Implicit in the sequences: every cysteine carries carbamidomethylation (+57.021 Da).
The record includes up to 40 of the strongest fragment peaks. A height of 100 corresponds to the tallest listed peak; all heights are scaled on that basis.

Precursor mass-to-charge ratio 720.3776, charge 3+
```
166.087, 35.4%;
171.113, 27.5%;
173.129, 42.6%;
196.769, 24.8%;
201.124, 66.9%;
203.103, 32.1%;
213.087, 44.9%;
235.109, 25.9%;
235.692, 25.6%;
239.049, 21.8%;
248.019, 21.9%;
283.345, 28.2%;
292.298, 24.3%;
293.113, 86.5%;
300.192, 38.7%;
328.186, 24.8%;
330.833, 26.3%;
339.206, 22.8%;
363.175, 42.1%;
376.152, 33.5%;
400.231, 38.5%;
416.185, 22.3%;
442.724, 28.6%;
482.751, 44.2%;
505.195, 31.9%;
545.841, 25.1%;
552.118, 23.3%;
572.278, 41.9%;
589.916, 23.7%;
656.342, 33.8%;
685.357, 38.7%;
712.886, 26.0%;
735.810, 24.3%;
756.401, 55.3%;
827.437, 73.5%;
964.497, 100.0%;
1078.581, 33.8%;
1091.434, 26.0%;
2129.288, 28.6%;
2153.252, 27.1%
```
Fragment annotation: 171.11 LG internal | 173.13 LS-28 internal | 201.12 LS internal | 203.10 a2 | 213.09 b2-18 | 235.11 SF internal | 293.11 YE internal | 376.15 b3-18 | 400.23 y3 | 482.75 y9(2+) | 505.20 b4-18 | 572.28 y5 | 656.34 y12(2+) | 685.36 y6 | 712.89 y13(2+) | 756.40 y7 | 827.44 y8 | 964.50 y9
Match: ETYEVLLSFIHAALGDQPR [90%]
Monoisotopic mass: 2158.1059 Da
Matched intensity: 58%
Protein match: U5 small nuclear ribonucleoprotein 200 kDa helicase (snrnp200, A0A8C4EB94)
Protein positions: 111-129
Organism: Dicentrarchus labrax
Measured neutral mass: 2158.111 Da

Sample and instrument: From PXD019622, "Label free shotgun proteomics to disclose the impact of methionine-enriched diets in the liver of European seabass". Sample from Dicentrarchus labrax. Recorded for this sample: material: liver; time: 85 days of feeding. Enzyme used for proteolysis: trypsin. Mass spectrometer: Q Exactive.